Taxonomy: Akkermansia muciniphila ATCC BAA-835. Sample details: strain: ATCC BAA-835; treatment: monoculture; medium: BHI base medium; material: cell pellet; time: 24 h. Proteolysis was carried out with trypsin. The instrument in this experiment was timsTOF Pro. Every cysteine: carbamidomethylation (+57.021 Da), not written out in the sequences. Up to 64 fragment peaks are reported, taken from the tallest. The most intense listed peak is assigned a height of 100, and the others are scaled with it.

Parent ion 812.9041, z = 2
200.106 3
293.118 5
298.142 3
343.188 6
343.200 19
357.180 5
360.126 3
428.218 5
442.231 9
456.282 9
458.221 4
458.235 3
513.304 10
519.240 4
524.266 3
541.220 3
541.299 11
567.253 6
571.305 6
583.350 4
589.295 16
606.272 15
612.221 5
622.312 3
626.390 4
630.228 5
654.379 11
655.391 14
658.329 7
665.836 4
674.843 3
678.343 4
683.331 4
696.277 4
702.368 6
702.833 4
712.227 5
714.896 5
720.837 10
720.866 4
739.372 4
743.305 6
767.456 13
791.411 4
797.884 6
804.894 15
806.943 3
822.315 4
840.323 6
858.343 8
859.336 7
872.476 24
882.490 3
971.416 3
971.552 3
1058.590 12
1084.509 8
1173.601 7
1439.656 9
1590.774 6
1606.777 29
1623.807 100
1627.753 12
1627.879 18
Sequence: unknown
Precursor neutral mass: 1623.794 Da